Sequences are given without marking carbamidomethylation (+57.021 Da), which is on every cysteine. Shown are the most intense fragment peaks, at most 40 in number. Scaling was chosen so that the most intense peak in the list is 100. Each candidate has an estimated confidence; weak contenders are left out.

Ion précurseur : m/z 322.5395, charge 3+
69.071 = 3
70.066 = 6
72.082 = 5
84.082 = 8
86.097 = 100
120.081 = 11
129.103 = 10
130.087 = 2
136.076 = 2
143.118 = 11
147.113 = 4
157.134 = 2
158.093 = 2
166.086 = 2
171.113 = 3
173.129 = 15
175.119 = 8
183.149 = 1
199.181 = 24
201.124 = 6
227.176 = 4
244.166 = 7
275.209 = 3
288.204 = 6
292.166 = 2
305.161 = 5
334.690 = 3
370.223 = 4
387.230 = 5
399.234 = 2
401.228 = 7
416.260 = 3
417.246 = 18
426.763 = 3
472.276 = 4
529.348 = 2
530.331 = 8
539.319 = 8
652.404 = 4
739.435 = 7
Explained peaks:
mz,ion
86.10,imm. L/I
199.18,a2
173.13,IS-CO internal
129.10,y1-H2O
84.08,imm. K-NH3
539.32,y4
739.44,y6
201.12,IS internal
370.22,y6^2+
147.11,y1
227.18,b2
652.40,y5
275.21,y2
426.76,y7^2+
130.09,y1-NH3
136.08,imm. Y
292.17,YK internal
Candidate: IISLTYKK (99%)
Elemental formula: C46H80N10O12 | Theoretical neutral mass: 964.5957 Da | Precursor error: +1.0 ppm | Explained intensity: 62% | Source protein: 26S proteasome regulatory subunit RPN3 (RPN3, P40016) | Precursor neutral mass: 964.597 Da

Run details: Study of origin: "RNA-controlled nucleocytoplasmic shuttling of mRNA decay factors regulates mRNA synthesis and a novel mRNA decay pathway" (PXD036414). This one is from Saccharomyces cerevisiae. Experimental condition: treatment: anti-FLAG pull-down (bait Xrn1-FLAG); extract: SDS-PAGE in-gel tryptic digest. Digestion of the proteins employed trypsin. The spectra come from Q Exactive, and fragmentation was by HCD.